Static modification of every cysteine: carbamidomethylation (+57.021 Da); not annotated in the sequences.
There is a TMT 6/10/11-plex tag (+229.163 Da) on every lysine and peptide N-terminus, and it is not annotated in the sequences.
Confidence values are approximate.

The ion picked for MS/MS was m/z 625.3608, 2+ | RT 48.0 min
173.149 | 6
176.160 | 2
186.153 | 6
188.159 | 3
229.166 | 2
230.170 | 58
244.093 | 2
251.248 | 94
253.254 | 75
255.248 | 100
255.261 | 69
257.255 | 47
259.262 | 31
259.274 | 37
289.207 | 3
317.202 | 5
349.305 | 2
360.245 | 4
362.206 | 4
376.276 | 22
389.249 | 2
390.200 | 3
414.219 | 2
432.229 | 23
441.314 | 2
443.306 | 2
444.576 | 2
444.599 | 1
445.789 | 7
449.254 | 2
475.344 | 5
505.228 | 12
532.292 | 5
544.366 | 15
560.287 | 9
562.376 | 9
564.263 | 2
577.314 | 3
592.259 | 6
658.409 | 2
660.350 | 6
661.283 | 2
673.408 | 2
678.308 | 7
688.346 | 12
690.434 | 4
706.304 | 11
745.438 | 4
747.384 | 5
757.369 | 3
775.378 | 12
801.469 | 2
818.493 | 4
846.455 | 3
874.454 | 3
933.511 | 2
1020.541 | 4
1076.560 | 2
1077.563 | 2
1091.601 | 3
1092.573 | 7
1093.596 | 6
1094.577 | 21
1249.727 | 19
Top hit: SDQQSVK, high
PTMs: only the fixed ones
Theoretical neutral mass: 1248.7080 Da
Mass error: -0.7 ppm
Source protein: Phosphoinositide phospholipase C (MGAL_10B037915, A0A8B6FRC2)
Residues: 653-659
Species: Mytilus galloprovincialis
Order not shown by the fragments: none
Ions assigned: 376.276 -> y1, 475.344 -> y2, 562.376 -> y3, 690.434 -> y4, 818.493 -> y5, 317.202 -> b1, 432.229 -> b2, 560.287 -> b3, 688.346 -> b4, 775.378 -> b5, 874.454 -> b6, 544.366 -> y3-18, 673.408 -> y4-17, 801.469 -> y5-17, 414.219 -> b2-18, 757.369 -> b5-18, 289.207 -> a1, 532.292 -> a3, 660.350 -> a4, 747.384 -> a5, 846.455 -> a6, 230.170 -> cleaved tag

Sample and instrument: Organism of origin: Mytilus galloprovincialis. The protein sample was treated with trypsin for digestion. MS instrument: LTQ Orbitrap Elite.